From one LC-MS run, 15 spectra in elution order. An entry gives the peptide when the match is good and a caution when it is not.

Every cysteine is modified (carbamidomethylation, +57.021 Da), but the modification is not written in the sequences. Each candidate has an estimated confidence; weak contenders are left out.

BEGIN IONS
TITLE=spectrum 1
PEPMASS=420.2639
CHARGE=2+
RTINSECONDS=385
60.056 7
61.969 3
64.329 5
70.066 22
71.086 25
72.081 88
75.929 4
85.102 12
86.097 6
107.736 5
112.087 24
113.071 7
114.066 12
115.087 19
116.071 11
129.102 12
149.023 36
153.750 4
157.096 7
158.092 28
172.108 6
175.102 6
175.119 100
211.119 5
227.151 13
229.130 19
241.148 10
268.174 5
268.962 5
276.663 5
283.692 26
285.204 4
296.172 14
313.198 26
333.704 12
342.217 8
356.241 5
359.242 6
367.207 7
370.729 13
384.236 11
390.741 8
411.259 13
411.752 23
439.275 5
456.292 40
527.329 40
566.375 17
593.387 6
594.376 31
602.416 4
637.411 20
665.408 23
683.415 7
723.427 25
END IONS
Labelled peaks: [(70.066, "immonium P"), (72.081, "immonium V"), (86.097, "immonium L/I"), (112.087, "immonium R-17"), (129.102, "a2"), (157.096, "b2"), (158.092, "y1-17"), (175.119, "y1"), (229.130, "y2-17"), (241.148, "b5^2"), (285.204, "a3"), (296.172, "b3-17"), (313.198, "b3"), (333.704, "y6-17^2"), (342.217, "y6^2"), (356.241, "a4"), (359.242, "y3"), (367.207, "b4-17"), (370.729, "y7^2"), (384.236, "b4"), (411.259, "parent-18^2"), (411.752, "parent-17^2"), (456.292, "y4"), (527.329, "y5"), (566.375, "a6"), (594.376, "b6"), (637.411, "a7"), (665.408, "b7"), (723.427, "y7-17")]
Sequence: VGRAPIAR (confidence 99%)
Calculated mass: 838.5137 Da
Precursor error: -0.6 ppm
Intensity explained: 72%
Protein: Cholesterol oxidase (ASPBRDRAFT_204420, A0A1L9URA2)

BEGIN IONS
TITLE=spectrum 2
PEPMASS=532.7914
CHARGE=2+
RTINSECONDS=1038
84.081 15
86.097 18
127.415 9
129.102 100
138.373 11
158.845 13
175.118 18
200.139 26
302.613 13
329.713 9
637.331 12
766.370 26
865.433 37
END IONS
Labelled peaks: [(84.081, "immonium K-17"), (175.118, "y1"), (200.139, "b2"), (637.331, "y5"), (766.370, "y6"), (865.433, "y7")]
Sequence: AKVEEFVSR (confidence 99%)
Calculated mass: 1063.5662 Da
Precursor error: +1.9 ppm
Intensity explained: 44%
Protein: Cytoskeleton organization protein (ASPBRDRAFT_55940, A0A1L9UI29)

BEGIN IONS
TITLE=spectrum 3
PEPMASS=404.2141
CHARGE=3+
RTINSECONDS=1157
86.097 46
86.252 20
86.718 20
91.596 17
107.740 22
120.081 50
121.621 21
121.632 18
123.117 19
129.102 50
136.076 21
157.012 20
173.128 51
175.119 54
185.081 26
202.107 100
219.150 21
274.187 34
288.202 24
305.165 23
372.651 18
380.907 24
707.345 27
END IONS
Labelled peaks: -
Sequence: no peptide assigned

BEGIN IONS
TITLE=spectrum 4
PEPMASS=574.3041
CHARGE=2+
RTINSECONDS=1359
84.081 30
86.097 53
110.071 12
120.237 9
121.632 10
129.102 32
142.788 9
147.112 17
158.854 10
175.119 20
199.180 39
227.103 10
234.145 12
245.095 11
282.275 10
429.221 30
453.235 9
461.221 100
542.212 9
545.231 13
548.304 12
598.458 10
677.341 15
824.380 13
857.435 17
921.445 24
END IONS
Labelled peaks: [(84.081, "immonium K-17"), (86.097, "immonium L/I"), (129.102, "y1-18"), (147.112, "y1"), (199.180, "a2"), (234.145, "y2"), (245.095, "int PM[Oxidation]"), (429.221, "y9-64^2"), (461.221, "y9^2"), (548.304, "y6"), (677.341, "y7"), (824.380, "y8"), (857.435, "y9-64"), (921.445, "y9")]
Sequence: ILPM[Oxidation]EGVSASK (confidence 99%)
Calculated mass: 1146.5955 Da
Precursor error: -1.6 ppm
Intensity explained: 76%
Protein: leucine--tRNA ligase (ASPBRDRAFT_120956, A0A1L9UNT7)

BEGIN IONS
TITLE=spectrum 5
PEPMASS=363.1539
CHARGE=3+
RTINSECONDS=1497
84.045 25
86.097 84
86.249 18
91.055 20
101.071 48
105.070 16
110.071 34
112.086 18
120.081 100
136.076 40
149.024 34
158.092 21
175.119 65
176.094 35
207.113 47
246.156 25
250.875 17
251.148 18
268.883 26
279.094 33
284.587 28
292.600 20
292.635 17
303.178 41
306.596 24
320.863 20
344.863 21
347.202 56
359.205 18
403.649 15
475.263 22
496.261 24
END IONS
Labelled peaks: -
Sequence: no peptide assigned

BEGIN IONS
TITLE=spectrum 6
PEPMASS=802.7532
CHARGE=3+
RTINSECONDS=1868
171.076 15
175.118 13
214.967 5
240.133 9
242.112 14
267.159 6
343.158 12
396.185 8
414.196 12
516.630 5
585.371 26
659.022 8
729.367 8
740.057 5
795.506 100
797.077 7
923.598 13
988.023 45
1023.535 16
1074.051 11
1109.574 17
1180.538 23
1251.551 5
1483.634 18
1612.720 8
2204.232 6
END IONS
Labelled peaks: [(171.076, "b2-18"), (175.118, "y1"), (242.112, "b3-18"), (343.158, "b4-18"), (414.196, "b5-18"), (585.371, "y5"), (740.057, "y20^3"), (795.506, "y7"), (797.077, "parent-17^3"), (923.598, "y8"), (988.023, "y17^2"), (1023.535, "y18^2"), (1074.051, "y19^2"), (1109.574, "y20^2"), (1483.634, "b14")]
Sequence: STATAPGRYTCSTEKPIPVTIR (confidence 90%)
Calculated mass: 2405.2373 Da
Precursor error: +0.2 ppm
Intensity explained: 78%
Protein: Peptidase metallopeptidase domain-containing protein (ASPBRDRAFT_36076, A0A1L9UZ32)

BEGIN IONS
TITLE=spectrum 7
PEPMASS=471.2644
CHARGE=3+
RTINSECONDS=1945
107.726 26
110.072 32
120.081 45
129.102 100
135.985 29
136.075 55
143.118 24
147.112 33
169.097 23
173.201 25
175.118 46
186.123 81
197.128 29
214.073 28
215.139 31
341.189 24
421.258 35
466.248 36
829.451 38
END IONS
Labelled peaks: -
Sequence: no confident match

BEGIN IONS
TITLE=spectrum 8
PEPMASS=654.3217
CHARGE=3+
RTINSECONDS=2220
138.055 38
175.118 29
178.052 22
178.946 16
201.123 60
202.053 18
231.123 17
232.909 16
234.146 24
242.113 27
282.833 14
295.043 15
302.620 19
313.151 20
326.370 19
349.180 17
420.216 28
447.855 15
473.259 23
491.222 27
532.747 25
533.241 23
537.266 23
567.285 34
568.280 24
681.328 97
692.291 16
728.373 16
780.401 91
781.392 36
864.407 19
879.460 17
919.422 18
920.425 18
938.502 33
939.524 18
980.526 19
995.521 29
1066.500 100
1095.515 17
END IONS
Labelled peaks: [(175.118, "y1"), (349.180, "y3"), (420.216, "y4"), (491.222, "b9^2"), (532.747, "b10-18^2"), (533.241, "b10-17^2"), (537.266, "b5-18"), (567.285, "y5"), (681.328, "y6"), (780.401, "y7"), (879.460, "y8"), (980.526, "y9")]
Sequence: AM[Oxidation]AKHPDVDTVVNFASSR (confidence 90%)
Calculated mass: 1959.9473 Da
Precursor error: -2.0 ppm
Intensity explained: 38%
Protein: ATP citrate synthase (ASPBRDRAFT_113236, A0A1L9V0Q9)

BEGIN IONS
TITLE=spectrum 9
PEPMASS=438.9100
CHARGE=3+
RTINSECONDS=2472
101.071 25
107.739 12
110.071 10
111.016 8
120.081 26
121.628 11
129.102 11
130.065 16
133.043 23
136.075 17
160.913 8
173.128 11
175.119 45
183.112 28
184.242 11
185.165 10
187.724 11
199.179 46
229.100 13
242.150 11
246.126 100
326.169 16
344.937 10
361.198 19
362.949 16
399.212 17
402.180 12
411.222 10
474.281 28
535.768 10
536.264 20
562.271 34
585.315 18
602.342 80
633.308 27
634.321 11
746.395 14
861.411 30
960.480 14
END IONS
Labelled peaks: [(101.071, "immonium Q"), (110.071, "immonium H"), (136.075, "immonium Y"), (175.119, "y1"), (199.179, "a2"), (399.212, "y3"), (535.768, "y9-18^2"), (536.264, "y9-17^2"), (562.271, "y4"), (633.308, "y5"), (746.395, "y6"), (861.411, "y7"), (960.480, "y8")]
Sequence: LLQVDLAYHSR (confidence 99%)
Calculated mass: 1313.7092 Da
Precursor error: -0.8 ppm
Intensity explained: 37%
Protein: Carrier domain-containing protein (ASPBRDRAFT_145702, A0A1L9UYG6)

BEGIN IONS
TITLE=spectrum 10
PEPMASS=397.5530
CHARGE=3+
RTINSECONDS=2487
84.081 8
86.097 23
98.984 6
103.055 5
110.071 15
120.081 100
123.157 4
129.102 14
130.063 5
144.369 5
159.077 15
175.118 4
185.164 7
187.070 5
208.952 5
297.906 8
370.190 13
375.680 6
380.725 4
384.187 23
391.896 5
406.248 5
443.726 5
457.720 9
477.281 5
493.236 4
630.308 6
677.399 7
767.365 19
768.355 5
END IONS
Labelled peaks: -
Sequence: none found

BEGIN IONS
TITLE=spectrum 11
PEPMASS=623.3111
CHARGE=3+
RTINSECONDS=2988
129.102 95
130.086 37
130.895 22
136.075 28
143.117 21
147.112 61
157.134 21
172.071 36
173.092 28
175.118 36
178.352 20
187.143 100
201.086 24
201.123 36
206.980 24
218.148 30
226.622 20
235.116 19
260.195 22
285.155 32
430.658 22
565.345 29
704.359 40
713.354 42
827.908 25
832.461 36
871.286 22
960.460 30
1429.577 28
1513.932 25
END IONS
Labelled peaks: -
Sequence: no confident match

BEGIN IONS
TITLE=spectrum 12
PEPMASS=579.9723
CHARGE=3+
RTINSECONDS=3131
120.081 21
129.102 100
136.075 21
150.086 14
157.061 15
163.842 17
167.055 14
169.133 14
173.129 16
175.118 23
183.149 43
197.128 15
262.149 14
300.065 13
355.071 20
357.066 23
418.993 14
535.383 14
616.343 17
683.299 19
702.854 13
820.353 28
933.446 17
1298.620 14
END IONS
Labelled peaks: [(120.081, "immonium F"), (136.075, "immonium Y"), (175.118, "y1"), (262.149, "y2"), (683.299, "y5"), (820.353, "y6"), (933.446, "y7"), (1298.620, "y10")]
Sequence: TKPIFAFLHEYESR (confidence 85%)
Calculated mass: 1736.8886 Da
Precursor error: +3.7 ppm
Intensity explained: 30%
Protein: mRNA 3'-end-processing protein RNA14 (ASPBRDRAFT_38540, A0A1L9UWZ3)

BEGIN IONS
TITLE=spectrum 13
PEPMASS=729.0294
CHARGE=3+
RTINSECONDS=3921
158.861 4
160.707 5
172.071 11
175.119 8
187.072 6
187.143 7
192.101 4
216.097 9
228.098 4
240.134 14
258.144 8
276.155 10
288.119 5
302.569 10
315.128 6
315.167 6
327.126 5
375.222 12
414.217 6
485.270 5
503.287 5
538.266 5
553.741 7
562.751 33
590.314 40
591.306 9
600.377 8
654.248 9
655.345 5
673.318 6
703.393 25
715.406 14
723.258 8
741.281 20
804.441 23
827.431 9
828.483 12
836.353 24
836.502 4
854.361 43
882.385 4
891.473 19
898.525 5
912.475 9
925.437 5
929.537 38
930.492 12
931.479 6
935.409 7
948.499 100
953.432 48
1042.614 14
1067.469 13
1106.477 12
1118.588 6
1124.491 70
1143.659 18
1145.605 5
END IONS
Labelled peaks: [(172.071, "int NG"), (187.072, "b2"), (216.097, "int TN"), (258.144, "y2-18"), (276.155, "y2"), (288.119, "b3"), (315.167, "int SQV"), (375.222, "y3"), (485.270, "y4-18"), (503.287, "y4"), (553.741, "b11-18^2"), (562.751, "b11^2"), (590.314, "y5"), (654.248, "b6"), (703.393, "y6"), (723.258, "b7-18"), (741.281, "b7"), (804.441, "y7"), (836.353, "b8-18"), (854.361, "b8"), (891.473, "y8"), (925.437, "a9"), (930.492, "y9-18"), (931.479, "y9-17"), (935.409, "b9-18"), (948.499, "y9"), (953.432, "b9"), (1067.469, "b10"), (1106.477, "b11-18"), (1118.588, "y11"), (1124.491, "b11")]
Sequence: [Acetyl]-SGTNDHSLVNGIGSTISQVEK (confidence 99%)
Calculated mass: 2184.0659 Da
Precursor error: +0.2 ppm
Intensity explained: 72%
Protein: linoleate 8R-lipoxygenase (ASPBRDRAFT_127895, A0A1L9UH05)
Likely co-fragmented peptide: AGGETLTLDQLALR/2 at m/z 729.40, with y1 175.119, b4 315.128, y5 600.377, y6 715.406, y8 929.537

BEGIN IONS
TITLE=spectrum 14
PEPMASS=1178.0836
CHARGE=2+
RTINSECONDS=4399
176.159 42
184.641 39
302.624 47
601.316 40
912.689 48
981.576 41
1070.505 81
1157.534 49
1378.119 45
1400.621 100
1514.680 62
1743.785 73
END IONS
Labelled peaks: [(1070.505, "y10"), (1157.534, "y11"), (1400.621, "y14"), (1743.785, "y17")]
Sequence: TALQVVTELGDASPADDDITPAR (confidence 60%)

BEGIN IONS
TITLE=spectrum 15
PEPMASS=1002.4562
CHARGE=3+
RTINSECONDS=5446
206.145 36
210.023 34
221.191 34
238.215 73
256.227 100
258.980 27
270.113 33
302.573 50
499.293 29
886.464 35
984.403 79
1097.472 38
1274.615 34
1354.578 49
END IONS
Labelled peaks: [(984.403, "y7"), (1097.472, "y8"), (1354.578, "y11")]
Sequence: STTLVNYLSDAWNWGAEIFCNCEVR (confidence 60%)

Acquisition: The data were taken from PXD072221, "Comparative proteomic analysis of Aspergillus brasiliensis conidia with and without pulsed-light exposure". Source species: Aspergillus brasiliensis CBS 101740. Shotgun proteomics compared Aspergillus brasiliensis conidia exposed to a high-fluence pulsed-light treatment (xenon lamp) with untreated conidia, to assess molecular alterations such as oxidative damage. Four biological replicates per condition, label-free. Recorded for this sample: strain: CBS 101740; material: conidia; treatment: untreated control; dose: 0 J/cm2. Digestion was done with trypsin. Which instrument? Q Exactive HF.